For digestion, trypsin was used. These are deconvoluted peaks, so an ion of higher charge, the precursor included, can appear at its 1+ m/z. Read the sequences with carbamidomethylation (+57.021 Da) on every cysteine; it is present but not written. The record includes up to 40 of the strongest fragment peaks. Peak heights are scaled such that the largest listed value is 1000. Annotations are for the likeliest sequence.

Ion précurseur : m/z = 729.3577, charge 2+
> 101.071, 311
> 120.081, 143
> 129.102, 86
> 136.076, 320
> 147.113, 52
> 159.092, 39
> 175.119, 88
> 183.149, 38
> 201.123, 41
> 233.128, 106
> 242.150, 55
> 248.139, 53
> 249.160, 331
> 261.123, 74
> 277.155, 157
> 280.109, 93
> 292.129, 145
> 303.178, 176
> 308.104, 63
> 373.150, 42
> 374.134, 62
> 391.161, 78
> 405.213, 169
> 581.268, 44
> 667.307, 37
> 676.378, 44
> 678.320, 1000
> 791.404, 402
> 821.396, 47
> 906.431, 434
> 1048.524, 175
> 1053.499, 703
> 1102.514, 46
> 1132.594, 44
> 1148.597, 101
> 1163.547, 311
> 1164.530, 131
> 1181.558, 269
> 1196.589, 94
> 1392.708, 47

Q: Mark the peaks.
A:
* 175.119 = y1
* 303.178 = y3
* 581.268 = y5
* 678.320 = y6
* 791.404 = y7
* 906.431 = y8
* 1053.499 = y9
* 1181.558 = y10
* 277.155 = b2
* 405.213 = b3
* 667.307 = b5
* 1163.547 = y10-H2O
* 1164.530 = y10-NH3
* 249.160 = a2
* 233.128 = int(PY-CO)
* 261.123 = int(PY)
* 292.129 = int(YQ)
* 391.161 = int(QFD)
* 101.071 = imm. Q
* 120.081 = imm. F
* 136.076 = imm. Y

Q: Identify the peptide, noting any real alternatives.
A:
  LYQFDLPYDAGR, 0.99

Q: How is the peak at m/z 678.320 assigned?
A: m/z 678.320 is assigned as y6, that is, the last 6 residues (PYDAGR), charge 1+.

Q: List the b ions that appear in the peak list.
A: b2, b3 and b5.

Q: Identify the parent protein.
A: Uncharacterized protein LOC104239479 (LOC104239479, A0A1U7XS05, Nicotiana sylvestris), residues 501 to 512 (shared; other genes: 4).

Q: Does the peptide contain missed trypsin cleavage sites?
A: No, none.